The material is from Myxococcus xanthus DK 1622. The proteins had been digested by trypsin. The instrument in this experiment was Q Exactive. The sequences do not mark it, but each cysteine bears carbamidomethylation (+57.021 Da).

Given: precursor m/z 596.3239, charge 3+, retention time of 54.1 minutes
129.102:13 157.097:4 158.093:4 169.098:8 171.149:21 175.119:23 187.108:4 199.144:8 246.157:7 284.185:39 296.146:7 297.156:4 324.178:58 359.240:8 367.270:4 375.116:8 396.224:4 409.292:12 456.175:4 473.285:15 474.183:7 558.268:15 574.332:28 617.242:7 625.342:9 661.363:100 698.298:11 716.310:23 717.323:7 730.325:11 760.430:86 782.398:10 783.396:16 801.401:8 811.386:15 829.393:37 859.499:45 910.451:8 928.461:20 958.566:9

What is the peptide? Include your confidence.
VGSDDLELVVVSTNIAR (99%)

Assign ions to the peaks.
{"a2": 129.102, "b2": 157.097, "y1-NH3": 158.093, "internal VS-H2O": 169.098, "internal VV-CO": 171.149, "y1": 175.119, "internal VS": 187.108, "internal VV": 199.144, "y2": 246.157, "y3": 359.240, "internal GSDD": 375.116, "b5-H2O": 456.175, "y4": 473.285, "b5": 474.183, "y5": 574.332, "y6": 661.363, "b7-H2O": 698.298, "b7": 716.310, "y7": 760.430, "a8": 801.401, "b8-H2O": 811.386, "b8": 829.393, "y8": 859.499, "b9-H2O": 910.451, "b9": 928.461, "y9": 958.566}

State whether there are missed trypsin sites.
No missed sites.

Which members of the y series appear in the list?
y1, y2, y3, y4, y5, y6, y7, y8 and y9.